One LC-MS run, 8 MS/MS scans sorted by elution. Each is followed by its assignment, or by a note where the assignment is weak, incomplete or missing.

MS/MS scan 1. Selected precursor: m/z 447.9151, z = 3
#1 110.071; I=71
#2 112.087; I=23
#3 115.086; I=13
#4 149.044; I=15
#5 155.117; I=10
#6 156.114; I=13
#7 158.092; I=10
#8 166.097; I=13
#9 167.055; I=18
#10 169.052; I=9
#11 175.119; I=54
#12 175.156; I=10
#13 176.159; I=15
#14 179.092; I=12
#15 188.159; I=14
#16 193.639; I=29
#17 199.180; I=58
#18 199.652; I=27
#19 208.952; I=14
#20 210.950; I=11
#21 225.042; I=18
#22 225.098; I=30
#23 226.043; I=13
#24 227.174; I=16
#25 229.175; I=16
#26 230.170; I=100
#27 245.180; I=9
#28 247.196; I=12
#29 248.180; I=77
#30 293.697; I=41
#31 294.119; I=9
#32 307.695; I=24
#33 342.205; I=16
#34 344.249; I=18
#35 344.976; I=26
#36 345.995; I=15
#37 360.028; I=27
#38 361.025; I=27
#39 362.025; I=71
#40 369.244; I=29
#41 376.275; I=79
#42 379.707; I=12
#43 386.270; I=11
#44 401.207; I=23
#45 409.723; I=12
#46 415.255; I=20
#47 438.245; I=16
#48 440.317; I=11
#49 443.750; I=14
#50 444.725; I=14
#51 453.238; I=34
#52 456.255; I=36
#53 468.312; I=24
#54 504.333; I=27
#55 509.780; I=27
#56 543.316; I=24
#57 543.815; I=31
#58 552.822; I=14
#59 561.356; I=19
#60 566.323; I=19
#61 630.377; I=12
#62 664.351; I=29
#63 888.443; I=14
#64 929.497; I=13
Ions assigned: 230.170 = intact tag; 376.275 = y1; 193.639 = b1 2+; 504.333 = y3; 468.312 = b2-NH3; 307.695 = b3 2+; 112.087 = immonium R-NH3; 415.255 = p-H3PO4 3+; 561.356 = y4; 342.205 = b4-H3PO4 2+; 630.377 = y5-H3PO4; 386.270 = b1
Top hit: [+229.1629]-RVES[+79.9663]GGAK[+229.1629] (medium)
Observed mass: 1340.723 Da

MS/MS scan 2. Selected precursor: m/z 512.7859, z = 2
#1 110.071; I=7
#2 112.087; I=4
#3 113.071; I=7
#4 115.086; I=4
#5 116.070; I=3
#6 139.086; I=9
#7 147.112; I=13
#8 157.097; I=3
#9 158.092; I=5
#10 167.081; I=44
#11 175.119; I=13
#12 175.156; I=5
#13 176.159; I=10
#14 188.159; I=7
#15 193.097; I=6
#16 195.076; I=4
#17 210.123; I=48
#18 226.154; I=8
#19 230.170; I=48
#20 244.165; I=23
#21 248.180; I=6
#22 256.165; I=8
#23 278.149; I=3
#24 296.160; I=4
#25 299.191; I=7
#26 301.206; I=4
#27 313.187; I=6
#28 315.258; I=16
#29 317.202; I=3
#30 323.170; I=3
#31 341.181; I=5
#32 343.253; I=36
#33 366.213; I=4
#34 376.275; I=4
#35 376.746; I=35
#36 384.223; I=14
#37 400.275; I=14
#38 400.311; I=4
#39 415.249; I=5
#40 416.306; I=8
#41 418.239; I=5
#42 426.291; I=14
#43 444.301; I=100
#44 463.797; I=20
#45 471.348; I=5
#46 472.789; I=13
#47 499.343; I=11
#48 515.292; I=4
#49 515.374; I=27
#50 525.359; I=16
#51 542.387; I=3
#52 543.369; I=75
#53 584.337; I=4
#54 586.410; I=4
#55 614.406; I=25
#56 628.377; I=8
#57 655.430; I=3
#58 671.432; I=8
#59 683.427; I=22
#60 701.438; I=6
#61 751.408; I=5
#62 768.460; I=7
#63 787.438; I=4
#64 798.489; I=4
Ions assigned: none
Top hit: unassigned
Observed mass: 1023.557 Da

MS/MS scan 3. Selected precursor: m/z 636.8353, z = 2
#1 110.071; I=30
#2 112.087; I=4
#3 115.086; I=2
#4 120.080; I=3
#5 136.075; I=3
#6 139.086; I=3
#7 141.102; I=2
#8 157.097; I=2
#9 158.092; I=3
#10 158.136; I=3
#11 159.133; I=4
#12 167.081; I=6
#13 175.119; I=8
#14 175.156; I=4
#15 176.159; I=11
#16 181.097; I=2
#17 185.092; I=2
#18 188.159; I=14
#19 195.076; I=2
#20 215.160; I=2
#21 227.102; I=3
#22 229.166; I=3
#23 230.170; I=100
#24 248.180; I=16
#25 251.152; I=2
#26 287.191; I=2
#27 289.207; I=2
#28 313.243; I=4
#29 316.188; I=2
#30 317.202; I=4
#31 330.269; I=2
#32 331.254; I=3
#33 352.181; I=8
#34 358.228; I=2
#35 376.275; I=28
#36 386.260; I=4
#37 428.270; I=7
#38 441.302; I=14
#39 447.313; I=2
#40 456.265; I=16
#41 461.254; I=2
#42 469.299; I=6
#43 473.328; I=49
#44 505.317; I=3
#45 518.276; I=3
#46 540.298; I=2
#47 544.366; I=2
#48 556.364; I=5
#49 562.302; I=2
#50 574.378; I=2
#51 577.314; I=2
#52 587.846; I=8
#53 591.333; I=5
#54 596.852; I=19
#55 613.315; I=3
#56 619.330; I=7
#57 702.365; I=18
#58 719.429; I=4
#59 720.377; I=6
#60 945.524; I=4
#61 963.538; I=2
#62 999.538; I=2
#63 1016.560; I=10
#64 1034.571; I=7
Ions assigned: 230.170 = intact tag; 376.275 = y1; 587.846 = p-H3PO4 2+; 556.364 = y3-H2O; 317.202 = b1; 518.276 = b4; 461.254 = b3; 574.378 = y3; 289.207 = a1
Top hit: [+229.1629]-SGSGT[+79.9663]PTK[+229.1629] (low) / [+229.1629]-SGSGTT[+79.9663]PK[+229.1629] (very low) / [+229.1629]-SGSGTPT[+79.9663]K[+229.1629] (very low)
Observed mass: 1271.656 Da

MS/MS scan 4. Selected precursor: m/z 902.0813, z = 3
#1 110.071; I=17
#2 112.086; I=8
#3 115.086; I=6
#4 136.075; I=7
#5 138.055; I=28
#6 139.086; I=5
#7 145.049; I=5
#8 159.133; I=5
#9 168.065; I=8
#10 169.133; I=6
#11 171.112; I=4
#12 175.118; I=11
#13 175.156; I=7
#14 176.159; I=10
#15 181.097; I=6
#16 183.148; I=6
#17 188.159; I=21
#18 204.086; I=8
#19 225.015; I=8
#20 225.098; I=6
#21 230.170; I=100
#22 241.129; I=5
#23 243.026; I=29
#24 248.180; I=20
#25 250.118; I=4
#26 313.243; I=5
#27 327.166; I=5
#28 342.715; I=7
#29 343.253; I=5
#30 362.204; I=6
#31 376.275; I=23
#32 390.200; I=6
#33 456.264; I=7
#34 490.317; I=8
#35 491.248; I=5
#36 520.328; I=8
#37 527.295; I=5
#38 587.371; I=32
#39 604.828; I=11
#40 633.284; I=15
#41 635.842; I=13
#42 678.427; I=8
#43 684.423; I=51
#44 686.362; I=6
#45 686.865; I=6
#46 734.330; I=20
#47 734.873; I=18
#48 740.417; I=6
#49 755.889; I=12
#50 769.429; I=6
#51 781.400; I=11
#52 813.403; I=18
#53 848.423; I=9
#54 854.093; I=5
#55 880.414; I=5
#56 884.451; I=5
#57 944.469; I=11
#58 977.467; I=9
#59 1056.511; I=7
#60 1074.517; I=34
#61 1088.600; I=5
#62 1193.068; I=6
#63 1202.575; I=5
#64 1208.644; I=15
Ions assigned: 230.170 = intact tag; 1074.517 = y10-CH4SO; 734.330 = b4; 734.873 = b11-H3PO4 2+; 633.284 = b3; 635.842 = b9 2+; 175.118 = y1; 944.469 = b6; 977.467 = y9-CH4SO; 112.086 = immonium R-NH3; 136.075 = immonium Y; 362.204 = a1; 390.200 = b1; 491.248 = a2; 880.414 = y8-CH4SO
Top hit: [+229.1629]-C[+57.0215]ENTPLIGRES[+79.9663]PPPSYTSSM[+15.9949]R (low) / [+229.1629]-C[+57.0215]ENTPLIGRESPPPSY[+79.9663]TSSM[+15.9949]R (very low)
These differ only in where the modification sits.
Observed mass: 2703.222 Da

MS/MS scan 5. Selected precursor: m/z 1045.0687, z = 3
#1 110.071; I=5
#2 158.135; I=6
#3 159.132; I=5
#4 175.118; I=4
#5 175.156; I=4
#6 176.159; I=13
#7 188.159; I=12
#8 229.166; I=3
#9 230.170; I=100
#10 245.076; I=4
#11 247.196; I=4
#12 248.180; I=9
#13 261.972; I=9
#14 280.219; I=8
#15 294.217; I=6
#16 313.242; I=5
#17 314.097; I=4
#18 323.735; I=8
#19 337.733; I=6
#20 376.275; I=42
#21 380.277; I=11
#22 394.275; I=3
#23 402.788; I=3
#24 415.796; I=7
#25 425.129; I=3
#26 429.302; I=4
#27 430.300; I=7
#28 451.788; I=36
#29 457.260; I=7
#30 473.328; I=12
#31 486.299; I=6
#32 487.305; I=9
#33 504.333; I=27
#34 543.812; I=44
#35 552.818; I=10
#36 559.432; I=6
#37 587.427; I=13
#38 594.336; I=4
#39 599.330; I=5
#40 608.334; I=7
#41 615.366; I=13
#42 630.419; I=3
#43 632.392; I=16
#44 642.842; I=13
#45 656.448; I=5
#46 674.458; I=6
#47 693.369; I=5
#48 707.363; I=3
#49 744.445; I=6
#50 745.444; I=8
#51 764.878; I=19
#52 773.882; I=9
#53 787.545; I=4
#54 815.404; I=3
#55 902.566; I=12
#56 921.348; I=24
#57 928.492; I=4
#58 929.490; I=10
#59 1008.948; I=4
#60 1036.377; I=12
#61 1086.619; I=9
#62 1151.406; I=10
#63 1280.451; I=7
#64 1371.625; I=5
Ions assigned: none
Top hit: unidentified
Observed mass: 3132.184 Da

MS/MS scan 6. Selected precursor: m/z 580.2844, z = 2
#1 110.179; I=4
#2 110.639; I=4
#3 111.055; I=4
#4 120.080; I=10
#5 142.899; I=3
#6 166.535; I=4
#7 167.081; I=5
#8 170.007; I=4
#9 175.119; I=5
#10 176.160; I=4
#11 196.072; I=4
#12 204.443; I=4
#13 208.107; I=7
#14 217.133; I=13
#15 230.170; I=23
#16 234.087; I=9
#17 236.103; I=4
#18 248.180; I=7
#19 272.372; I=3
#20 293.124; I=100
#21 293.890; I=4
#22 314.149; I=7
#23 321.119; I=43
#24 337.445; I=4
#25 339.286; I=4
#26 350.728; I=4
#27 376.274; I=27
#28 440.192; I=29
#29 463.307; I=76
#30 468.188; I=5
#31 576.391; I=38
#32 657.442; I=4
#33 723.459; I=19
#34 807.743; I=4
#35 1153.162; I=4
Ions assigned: 463.307 = y2; 376.274 = y1; 230.170 = intact tag
Top hit: [+42.0106]-M[+15.9949]LNT[+79.9663]VSK[+229.1629] (very low)
Observed mass: 1158.554 Da

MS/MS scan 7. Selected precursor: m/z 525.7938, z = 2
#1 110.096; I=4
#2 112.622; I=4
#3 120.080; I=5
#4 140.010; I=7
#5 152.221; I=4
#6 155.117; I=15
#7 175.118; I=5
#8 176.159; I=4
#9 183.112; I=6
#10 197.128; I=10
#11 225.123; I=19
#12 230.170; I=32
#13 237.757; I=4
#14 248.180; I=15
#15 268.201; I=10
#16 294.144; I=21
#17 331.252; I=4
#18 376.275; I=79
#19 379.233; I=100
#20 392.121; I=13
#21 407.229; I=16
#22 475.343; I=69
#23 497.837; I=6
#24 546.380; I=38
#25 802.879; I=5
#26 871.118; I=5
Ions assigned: 376.275 = y1; 475.343 = y2; 230.170 = intact tag
Top hit: [+42.0106]-AS[+79.9663]VVPVK[+229.1629] (very low)
Observed mass: 1049.573 Da

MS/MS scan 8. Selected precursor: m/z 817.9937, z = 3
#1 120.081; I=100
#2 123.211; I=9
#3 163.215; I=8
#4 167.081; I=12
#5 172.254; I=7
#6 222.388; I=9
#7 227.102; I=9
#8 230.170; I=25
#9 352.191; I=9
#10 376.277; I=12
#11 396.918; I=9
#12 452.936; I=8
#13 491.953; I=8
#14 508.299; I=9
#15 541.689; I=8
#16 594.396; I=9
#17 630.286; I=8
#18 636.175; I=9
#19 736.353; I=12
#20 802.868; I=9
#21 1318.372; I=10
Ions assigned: none
Top hit: unassigned
Observed mass: 2450.959 Da

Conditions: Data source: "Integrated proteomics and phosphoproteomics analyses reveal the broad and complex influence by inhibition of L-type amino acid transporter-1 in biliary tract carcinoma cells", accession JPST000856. Source species: Homo sapiens. Sample details: strain: KKU-100; material: biliary tract cancer cells; extract: IMAC phosphopeptide enrichment. Digestion was done with trypsin. Instrument = Q Exactive.